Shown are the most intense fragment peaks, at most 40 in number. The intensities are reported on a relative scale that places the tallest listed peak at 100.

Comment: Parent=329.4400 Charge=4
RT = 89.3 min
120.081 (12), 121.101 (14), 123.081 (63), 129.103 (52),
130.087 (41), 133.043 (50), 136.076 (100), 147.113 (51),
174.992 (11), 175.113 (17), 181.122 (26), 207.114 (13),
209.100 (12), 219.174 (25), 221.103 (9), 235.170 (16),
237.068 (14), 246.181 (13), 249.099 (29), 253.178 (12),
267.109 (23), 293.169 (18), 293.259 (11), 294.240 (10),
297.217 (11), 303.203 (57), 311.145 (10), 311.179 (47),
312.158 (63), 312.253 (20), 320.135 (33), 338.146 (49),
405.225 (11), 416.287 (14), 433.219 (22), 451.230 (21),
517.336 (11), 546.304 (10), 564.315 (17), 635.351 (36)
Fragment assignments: y1 +K at 147.113 | y2 +V at 246.181 | y3 +G at 303.203 | y4 +L at 416.287 | y5 +T at 517.336 | b2 +EH at 267.109 | b3 +A at 338.146 | b4 +L at 451.230 | b5 +L at 564.315 | b6 +A at 635.351 | y1-H2O at 129.103 | y1-NH3 at 130.087 | b2-H2O at 249.099 | b3-H2O at 320.135 | b4-H2O at 433.219 | b5-H2O at 546.304 | Y immonium at 136.076
Assignment: EHALLAYTLGVK (prob. 0.99)
Modified residues: none; Chemical formula: C61H99N15O17; Share of listed intensity explained: 54%; Stretches of unproven order: E1-H2

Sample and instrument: Origin (species): Homo sapiens. Experimental condition: run type: fraction series; strain: HEK293; material: cells; dose: 250 µg peptide; fraction: 06. Proteolytic enzyme: trypsin. Fragmentation was carried out by HCD.